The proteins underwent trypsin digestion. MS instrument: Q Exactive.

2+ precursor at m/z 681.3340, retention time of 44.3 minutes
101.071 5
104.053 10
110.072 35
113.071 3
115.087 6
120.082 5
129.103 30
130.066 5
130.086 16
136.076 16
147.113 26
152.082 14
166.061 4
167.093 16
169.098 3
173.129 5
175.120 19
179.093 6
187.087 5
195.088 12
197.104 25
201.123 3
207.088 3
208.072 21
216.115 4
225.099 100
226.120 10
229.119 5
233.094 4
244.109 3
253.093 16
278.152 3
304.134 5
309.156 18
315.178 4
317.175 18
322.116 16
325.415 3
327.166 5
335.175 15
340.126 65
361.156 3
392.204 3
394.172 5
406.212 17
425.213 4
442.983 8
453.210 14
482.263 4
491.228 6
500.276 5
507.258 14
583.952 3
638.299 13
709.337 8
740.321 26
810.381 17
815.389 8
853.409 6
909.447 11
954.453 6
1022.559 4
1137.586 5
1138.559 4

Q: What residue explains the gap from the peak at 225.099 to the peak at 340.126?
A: Subtraction gives 115.027, which matches the residue mass of aspartate (D) (115.027).

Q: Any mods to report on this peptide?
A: The answer is no.

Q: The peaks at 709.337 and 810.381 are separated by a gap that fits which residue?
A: Delta = 101.044; match: threonine (T) (residue mass 101.048).

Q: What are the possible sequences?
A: SHDLVTAMTAGMK 99%

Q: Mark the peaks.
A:
* 104.053 = imm(M)
* 110.072 = imm(H)
* 129.103 = y1-18
* 130.086 = y1-17
* 147.113 = y1
* 173.129 = internal VT-28
* 197.104 = a2
* 201.123 = internal VT
* 207.088 = b2-18
* 225.099 = b2
* 229.119 = internal DL
* 233.094 = internal MT
* 253.093 = internal HD
* 278.152 = y2
* 304.134 = internal TAM
* 322.116 = b3-18
* 327.166 = b6^2
* 335.175 = y3
* 340.126 = b3
* 361.156 = internal MTAG
* 406.212 = y4
* 425.213 = a4
* 453.210 = b4
* 507.258 = y5
* 638.299 = y6
* 709.337 = y7
* 810.381 = y8
* 909.447 = y9

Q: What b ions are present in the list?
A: b2, b3, b4 and b6.

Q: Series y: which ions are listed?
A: y1, y2, y3, y4, y5, y6, y7, y8 and y9.

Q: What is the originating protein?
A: AbgT family transporter (ydaH, A0A0B7GZB1, Treponema phagedenis), residues 332 to 344.

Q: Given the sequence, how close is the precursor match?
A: The theoretical value, m/z 681.3312, yields a relative error of +4.1 ppm.